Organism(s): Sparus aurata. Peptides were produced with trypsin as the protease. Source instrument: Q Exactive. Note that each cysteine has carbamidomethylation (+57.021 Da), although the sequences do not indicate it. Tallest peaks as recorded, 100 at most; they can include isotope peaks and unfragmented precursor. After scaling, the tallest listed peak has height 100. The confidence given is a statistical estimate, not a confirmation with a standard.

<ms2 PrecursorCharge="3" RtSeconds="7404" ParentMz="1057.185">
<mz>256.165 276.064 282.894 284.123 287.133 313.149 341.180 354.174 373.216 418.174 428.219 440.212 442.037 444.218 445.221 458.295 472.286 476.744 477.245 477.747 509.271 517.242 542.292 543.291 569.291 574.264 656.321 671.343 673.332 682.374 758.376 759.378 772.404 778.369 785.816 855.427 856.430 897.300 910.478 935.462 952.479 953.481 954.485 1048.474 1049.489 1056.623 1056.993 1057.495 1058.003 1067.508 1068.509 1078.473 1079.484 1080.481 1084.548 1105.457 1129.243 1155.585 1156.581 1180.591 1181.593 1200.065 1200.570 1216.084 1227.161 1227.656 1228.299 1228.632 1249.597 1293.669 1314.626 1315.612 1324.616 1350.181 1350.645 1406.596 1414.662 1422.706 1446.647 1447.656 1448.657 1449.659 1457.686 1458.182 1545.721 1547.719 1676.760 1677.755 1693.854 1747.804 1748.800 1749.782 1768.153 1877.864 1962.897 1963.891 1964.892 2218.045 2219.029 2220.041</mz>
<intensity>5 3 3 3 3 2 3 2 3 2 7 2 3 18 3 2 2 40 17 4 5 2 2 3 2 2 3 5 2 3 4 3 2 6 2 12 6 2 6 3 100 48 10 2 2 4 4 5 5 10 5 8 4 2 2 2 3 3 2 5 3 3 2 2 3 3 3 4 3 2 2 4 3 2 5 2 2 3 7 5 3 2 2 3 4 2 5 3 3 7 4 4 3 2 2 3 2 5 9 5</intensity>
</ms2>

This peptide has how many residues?
Residues: 31.

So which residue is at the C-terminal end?
Residue: arginine (R).

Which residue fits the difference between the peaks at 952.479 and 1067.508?
Delta = 115.029; match: aspartate (D) (residue mass 115.027).

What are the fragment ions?
256.165  b3
287.133  int(SQA)
313.149  int(PSGA)
341.180  int(PDK)
418.174  int(SQAM)
428.219  y9++
444.218  y4
445.221  y4 isotope
476.744  y10++
477.245  y10++ isotope
477.747  y10++ 2nd isotope
509.271  int(PPSGAV)
542.292  b6
543.291  y5
569.291  int(PDKVE)
671.343  y7
673.332  b7
682.374  int(PDKVEI)
758.376  y8
759.378  y8 isotope
772.404  b8
855.427  y9
856.430  y9 isotope
935.462  y10-NH3
952.479  y10
953.481  y10 isotope
954.485  y10 2nd isotope
1049.489  y11-H2O
1067.508  y11
1068.509  y11 isotope
1180.591  y12
1181.593  y12 isotope
1293.669  y13
1314.626  y25++
1422.706  y14
1457.686  y28++
1458.182  y28++ isotope
1747.804  b17
1748.800  b17 isotope
2218.045  b21

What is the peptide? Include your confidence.
GVVSQAMVMCASSPDKVEILDPPSGAVPGDR
Estimated probability: 0.99
Close rivals: nothing close

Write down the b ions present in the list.
b3, b6, b7, b8, b17 and b21.

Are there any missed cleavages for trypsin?
It contains 1, located after K16.